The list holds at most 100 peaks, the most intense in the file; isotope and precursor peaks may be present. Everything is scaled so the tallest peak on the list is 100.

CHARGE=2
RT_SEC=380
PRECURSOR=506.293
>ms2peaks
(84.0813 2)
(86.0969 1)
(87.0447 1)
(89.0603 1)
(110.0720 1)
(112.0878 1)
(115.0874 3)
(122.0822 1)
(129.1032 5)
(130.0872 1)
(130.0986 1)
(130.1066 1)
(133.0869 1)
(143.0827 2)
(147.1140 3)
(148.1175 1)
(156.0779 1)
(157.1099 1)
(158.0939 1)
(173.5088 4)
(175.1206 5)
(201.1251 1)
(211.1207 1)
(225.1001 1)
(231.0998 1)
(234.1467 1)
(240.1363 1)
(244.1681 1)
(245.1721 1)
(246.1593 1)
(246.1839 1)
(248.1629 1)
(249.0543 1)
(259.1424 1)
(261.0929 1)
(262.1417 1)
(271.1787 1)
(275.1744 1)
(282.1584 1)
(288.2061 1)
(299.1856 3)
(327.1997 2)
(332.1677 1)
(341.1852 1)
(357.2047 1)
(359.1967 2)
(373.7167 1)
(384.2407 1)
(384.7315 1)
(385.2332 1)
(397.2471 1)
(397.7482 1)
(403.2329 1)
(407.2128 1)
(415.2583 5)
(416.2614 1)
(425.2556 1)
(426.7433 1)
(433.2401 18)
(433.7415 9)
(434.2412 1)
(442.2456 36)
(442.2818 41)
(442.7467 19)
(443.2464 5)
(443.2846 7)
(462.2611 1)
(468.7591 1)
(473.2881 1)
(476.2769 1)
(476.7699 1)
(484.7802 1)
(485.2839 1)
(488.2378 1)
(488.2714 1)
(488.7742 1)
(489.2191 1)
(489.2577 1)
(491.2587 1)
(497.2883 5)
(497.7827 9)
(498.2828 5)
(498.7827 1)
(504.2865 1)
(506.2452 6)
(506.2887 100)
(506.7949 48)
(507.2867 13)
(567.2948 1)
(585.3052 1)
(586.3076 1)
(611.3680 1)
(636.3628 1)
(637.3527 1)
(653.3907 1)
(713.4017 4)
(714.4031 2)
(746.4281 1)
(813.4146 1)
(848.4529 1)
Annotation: 84.0813 (imm(K-NH3)), 112.0878 (imm(R-NH3)), 115.0874 (a2), 129.1032 (y1-H2O), 130.0872 (y1-NH3), 130.1066 (y1-H2O M+1), 143.0827 (b2), 147.1140 (y1), 148.1175 (y1 M+1), 262.1417 (y2), 282.1584 (b3-NH3), 299.1856 (b3), 327.1997 (b6++), 341.1852 (y3-H2O), 357.2047 (y6++), 359.1967 (y3), 426.7433 (y7-NH3++), 433.2401 (b8++), 433.7415 (b8++ M+1), 434.2412 (b8++ M+2), 462.2611 (y8-NH3++), 497.2883 (b5), 497.7827 (prec-NH3++), 498.2828 (prec-NH3++ M+1), 498.7827 (prec-NH3++ M+2), 567.2948 (int. PTRPD), 636.3628 (b6-NH3), 653.3907 (b6), 713.4017 (y6), 714.4031 (y6 M+1), 848.4529 (b8-NH3)
Ranking:
  AARPTRPDK | 0.99
Modified residues: none; Residues the ladder does not order: P4-T5

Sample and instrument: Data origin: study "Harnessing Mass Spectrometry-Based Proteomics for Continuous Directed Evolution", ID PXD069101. The sample under study is from Saccharomyces cerevisiae. The sample: method: nano C18 LC, Orbitrap Fusion DDA, label-free. The peptides result from digestion with trypsin. The spectra were recorded with HCD fragmentation.